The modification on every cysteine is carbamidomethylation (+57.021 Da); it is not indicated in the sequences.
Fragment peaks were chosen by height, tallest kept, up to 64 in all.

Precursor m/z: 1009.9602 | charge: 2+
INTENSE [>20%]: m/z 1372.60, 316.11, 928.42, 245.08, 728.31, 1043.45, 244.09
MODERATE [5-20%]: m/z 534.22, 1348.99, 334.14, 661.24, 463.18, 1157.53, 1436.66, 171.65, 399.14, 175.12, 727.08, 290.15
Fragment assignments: 245.08 = internal DE, 316.11 = internal DEA, 334.14 = b3, 463.18 = b4, 534.22 = b5, 728.31 = y6, 928.42 = y8, 1043.45 = y9, 1372.60 = y12
Peptide: AFDEAISELDSLSEDSYK, probability 90%
PTMs: none
Molecular formula: C87H131N19O36
Intensity explained: 71%
Backbone bonds with an ion: 7 of 17
Protein match: 14-3-3 domain-containing protein (TRIADDRAFT_63361, B3S468)
Position in protein: 199-216
Residues whose order the peaks leave open: A1-D3, S7-L9, S11-L12, S13-K18

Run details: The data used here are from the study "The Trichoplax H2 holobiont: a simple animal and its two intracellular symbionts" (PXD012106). The sample analysed here came from Trichoplax sp. H2. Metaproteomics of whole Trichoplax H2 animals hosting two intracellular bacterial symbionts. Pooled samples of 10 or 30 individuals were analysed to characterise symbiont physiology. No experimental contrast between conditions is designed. Experimental condition: material: whole animals. Proteolysis: trypsin. Acquisition: HCD on Q Exactive.